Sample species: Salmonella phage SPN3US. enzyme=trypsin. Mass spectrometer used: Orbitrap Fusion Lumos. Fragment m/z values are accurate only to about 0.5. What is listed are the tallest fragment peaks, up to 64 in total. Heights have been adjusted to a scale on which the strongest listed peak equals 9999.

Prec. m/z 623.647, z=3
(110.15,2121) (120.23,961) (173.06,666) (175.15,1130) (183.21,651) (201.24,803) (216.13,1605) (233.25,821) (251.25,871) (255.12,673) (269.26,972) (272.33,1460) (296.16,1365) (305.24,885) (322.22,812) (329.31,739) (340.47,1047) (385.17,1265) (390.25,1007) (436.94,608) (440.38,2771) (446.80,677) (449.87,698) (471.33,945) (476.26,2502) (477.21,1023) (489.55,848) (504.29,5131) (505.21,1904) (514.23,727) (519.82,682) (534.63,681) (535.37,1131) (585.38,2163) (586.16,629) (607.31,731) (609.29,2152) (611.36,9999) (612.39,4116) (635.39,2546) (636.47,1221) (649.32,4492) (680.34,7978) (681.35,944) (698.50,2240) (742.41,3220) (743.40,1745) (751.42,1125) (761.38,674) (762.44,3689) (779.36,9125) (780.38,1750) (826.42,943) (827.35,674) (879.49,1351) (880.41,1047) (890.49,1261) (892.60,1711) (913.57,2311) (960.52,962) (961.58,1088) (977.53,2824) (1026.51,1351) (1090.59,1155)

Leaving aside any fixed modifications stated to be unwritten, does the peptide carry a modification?
Yes. Present: oxidation on M15.

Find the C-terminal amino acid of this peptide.
Arginine [R].

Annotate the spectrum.
  175.15 y1 +R
  322.22 y2 +M(ox)
  535.37 y4 +NV
  649.32 y5 +N
  762.44 y6 +L
  890.49 y7 +Q
  977.53 y8 +S
  489.55 y8²⁺
  1090.59 y9 +L
  251.25 b2 +HL
  609.29 b5 +DQD
  680.34 b6 +A
  779.36 b7 +V
  390.25 b7²⁺
  892.60 b8 +L
  446.80 b8²⁺
  960.52 y8-NH3
  233.25 b2-H2O
  476.26 b4-H2O
  761.38 b7-H2O
  751.42 a7
  305.24 b5²⁺ or y2-NH3
  110.15 H immonium
  681.35 b6 M+1
  780.38 b7 M+1

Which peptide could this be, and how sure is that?
HLDQDAVLSQLNNVM(ox)R
Est. probability: 0.99

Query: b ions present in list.
b2, b5, b6, b7 and b8.

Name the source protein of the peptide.
Uncharacterized protein (SPN3US_0078, G5DEH1), residues 15 to 30.